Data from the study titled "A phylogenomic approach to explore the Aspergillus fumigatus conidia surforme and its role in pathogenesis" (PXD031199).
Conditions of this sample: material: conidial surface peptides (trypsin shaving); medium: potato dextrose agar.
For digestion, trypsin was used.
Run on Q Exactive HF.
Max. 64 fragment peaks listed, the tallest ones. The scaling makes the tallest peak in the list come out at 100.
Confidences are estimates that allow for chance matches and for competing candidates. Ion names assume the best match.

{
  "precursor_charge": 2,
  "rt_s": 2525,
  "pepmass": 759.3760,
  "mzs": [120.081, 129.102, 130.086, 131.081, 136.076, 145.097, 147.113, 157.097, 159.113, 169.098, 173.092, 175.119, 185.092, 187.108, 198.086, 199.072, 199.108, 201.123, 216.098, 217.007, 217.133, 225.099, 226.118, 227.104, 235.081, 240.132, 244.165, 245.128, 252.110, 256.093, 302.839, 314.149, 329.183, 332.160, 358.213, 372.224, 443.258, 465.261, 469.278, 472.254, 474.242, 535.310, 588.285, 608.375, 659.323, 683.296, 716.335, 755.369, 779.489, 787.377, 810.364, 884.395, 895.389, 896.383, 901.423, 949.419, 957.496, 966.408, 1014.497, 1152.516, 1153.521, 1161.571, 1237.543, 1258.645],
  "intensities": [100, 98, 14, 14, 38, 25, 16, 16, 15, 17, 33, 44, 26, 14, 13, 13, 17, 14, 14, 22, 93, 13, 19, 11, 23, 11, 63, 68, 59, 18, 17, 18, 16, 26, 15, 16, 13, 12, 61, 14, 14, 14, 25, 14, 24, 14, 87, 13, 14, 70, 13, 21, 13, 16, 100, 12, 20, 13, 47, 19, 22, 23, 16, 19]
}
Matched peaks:
Imm-F: 120.08
y10+: 901.42
y8+: 716.34
y9+: 787.38
y11+: 1014.50
y1+: 175.12
b2+: 173.09
internal-SPF: 332.16
a2+: 145.10
y6+: 588.29
y7+: 659.32
y12+: 1161.57
y10-NH3+: 884.40
y13+: 1258.65
internal-SPF-H2O: 314.15
internal-PFL: 358.21
internal-PFLN: 472.25
y5+: 474.24
Match: TASPFLNAGANGNGAR
P(correct): 0.99
Next best: none
Mods: none
Formula: C63H100N22O22
Theoretical neutral mass: 1516.7383 Da
Intensity explained: 39%
Bond coverage: 11 of 15
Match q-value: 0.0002